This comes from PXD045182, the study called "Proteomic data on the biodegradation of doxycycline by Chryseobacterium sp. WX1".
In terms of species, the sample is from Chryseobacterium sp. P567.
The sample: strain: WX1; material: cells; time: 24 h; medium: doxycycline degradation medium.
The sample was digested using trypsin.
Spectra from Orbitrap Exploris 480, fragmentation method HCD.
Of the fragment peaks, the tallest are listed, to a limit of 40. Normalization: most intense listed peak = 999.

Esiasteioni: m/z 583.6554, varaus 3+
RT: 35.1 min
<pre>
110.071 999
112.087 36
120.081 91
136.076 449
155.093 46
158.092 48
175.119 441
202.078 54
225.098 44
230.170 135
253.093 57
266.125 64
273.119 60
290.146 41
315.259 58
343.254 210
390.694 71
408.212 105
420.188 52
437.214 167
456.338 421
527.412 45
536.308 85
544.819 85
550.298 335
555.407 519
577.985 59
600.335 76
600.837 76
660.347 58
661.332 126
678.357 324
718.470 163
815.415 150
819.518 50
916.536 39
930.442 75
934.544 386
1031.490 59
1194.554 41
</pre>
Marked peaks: [(175.12, "y1 +R"), (290.15, "y2 +D"), (437.21, "y3 +F"), (550.30, "y4 +I"), (678.36, "y5 +Q"), (815.42, "y6 +H"), (408.21, "y6++"), (930.44, "y7 +D"), (1031.49, "y8 +T"), (1194.55, "y9 +Y"), (343.25, "b1 +(+229.16)-L"), (456.34, "b2 +L"), (555.41, "b3 +V"), (718.47, "b4 +Y"), (819.52, "b5 +T"), (934.54, "b6 +D"), (536.31, "b7++ +H"), (600.34, "b8++ +Q"), (158.09, "y1-NH3"), (273.12, "y2-NH3"), (420.19, "y3-NH3"), (660.35, "y5-H2O"), (661.33, "y5-NH3"), (916.54, "b6-H2O"), (315.26, "a1"), (527.41, "a3"), (577.99, "parent-NH3+++"), (225.10, "internal DH-CO"), (253.09, "internal DH"), (266.13, "internal HQ"), (110.07, "H immonium"), (112.09, "R-NH3 immonium"), (120.08, "F immonium"), (136.08, "Y immonium"), (230.17, "whole tag"), (600.84, "b8++ M+1")]
Peptide: (+229.16)-LLVYTDHQIFDR
Estimated probability: 50%
Competing matches: (+229.16)-ILVYTDHQIFDR 50%
Measured neutral mass: 1747.944 Da